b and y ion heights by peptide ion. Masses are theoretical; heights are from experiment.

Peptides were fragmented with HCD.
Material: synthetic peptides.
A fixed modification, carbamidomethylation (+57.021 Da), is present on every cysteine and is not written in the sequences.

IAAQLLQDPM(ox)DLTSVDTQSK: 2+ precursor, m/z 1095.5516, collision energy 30
147.113	9	y1+
185.128	37	b2+
234.145	15	y2+
256.166	16	b3+
362.203	7	y3+
384.224	100	b4+
463.251	25	y4+
497.308	80	b5+
578.278	62	y5+
610.392	31	b6+
669.316	8	y12++
677.346	15	y6+
738.451	12	b7+
764.378	29	y7+
847.401	7	y15++
853.478	15	b8+
865.426	31	y8+
978.510	19	y9+
1093.537	8	y10+
1097.566	6	b10+
1337.625	85	y12+
1452.652	36	y13+
1580.711	13	y14+
1693.795	16	y15+

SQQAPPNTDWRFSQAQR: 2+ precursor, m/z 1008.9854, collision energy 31
175.119	34	y1+
216.098	20	b2+
303.178	6	y2+
344.156	38	b3+
374.215	8	y3+
415.194	23	b4+
539.781	73	y8++
736.374	10	y6+
801.892	52	y13++
837.411	11	y14++
939.417	20	b9+
1078.554	100	y8+

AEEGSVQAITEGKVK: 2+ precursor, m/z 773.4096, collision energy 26
147.113	17	y1+
201.087	50	b2+
246.181	18	y2+
330.130	14	b3+
374.276	4	y3+
387.151	12	b4+
431.298	25	y4+
474.183	17	b5+
487.287	5	y9++
536.822	7	y10++
560.340	16	y5+
573.251	18	b6+
580.338	7	y11++
608.848	39	y12++
661.388	66	y6+
673.370	100	y13++
701.310	13	b7+
737.891	17	y14++
772.347	20	b8+
774.472	45	y7+
845.509	70	y8+
885.431	12	b9+
973.568	99	y9+
986.479	2	b10+
1072.636	36	y10+
1115.521	2	b11+
1159.668	18	y11+
1172.543	2	b12+
1216.690	28	y12+
1300.638	4	b13+
1345.732	15	y13+
1399.706	9	b14+